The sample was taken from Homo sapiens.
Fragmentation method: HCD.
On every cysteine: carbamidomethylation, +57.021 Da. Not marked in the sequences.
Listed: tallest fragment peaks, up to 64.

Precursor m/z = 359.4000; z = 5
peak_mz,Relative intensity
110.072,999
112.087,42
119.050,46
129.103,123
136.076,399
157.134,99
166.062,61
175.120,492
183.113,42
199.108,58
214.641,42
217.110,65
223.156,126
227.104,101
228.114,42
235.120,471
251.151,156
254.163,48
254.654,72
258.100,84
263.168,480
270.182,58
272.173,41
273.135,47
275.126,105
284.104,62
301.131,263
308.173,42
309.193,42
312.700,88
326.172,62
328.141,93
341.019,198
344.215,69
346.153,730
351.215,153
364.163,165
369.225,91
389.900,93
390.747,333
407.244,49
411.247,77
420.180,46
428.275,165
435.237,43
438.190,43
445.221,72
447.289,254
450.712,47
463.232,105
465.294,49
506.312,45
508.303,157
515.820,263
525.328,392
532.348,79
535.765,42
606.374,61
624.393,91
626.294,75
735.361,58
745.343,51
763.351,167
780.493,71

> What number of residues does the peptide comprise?
16 residues long.

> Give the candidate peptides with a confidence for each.
  HPEVYHHLGVVPPRGV: almost certain

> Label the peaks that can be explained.
  110.072 H immonium
  346.153 b3-H2O
  263.168 y5^2
  235.120 b2
  136.076 Y immonium
  525.328 y5
  390.747 y8^2
  515.820 y10^2
  301.131 internal YH
  447.289 y9^2
  763.351 b6
  364.163 b3
  251.151 internal HL
  351.215 internal PPR
  223.156 internal HL-CO
  463.232 b4
  275.126 internal HH
  227.104 internal PE
  389.900 y11^3
  624.393 y6
  312.700 y6^2
  626.294 b5
  254.654 y5-NH3^2
  445.221 b4-H2O
  780.493 y8
  344.215 y10^3
  217.110 b2-H2O
  326.172 internal PEV
  270.182 internal LGV
  199.108 internal PE-CO
  735.361 a6
  745.343 b6-H2O
  407.244 internal HLGV
  254.163 internal PR
  450.712 b7^2
  273.135 internal YH-CO
  438.190 internal YHH
  435.237 a4
  535.765 b9^2
  112.087 R-NH3 immonium
  308.173 internal HLG